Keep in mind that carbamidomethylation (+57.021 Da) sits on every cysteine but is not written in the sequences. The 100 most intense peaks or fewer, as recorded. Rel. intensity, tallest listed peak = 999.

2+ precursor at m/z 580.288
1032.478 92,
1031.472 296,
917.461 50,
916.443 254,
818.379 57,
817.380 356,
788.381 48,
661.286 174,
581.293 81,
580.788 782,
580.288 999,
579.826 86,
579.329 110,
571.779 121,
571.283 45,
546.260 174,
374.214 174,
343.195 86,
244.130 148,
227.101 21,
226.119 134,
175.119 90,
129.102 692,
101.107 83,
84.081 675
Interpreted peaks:
mz,ion
580.288,prec^2
580.788,prec^2+i
84.081,imm(K-17)
817.380,y8
1031.472,y10
916.443,y9
546.260,y5
374.214,y3
661.286,y6
244.130,b2
226.119,b2-18
571.779,prec-17^2
1032.478,y10+i
175.119,y1
343.195,b3
101.107,a1
581.293,prec^2+2i
818.379,y8+i
571.283,prec-18^2
227.101,b2-17
Top hit: KDVGVDGDAQR - 99%
PTMs: none | Elemental formula: C46H78N16O19 | Theoretical neutral mass: 1158.5629 Da | Share of listed intensity explained: 83% | Bonds covered: 7 of 10 | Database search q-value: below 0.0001 | Protein: site-specific DNA-methyltransferase (adenine-specific) (hsdM, Q88DS8)

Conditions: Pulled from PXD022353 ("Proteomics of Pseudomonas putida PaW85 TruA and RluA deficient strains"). The sample analysed here came from Pseudomonas putida KT2440. Sample details: strain: PaW85 (KT2440 isogenic); material: whole cells; genotype: rluA deletion; medium: M9 glucose + casamino acids; time: mid-log phase. Digestion of the proteins employed trypsin. MS used: LTQ Orbitrap XL.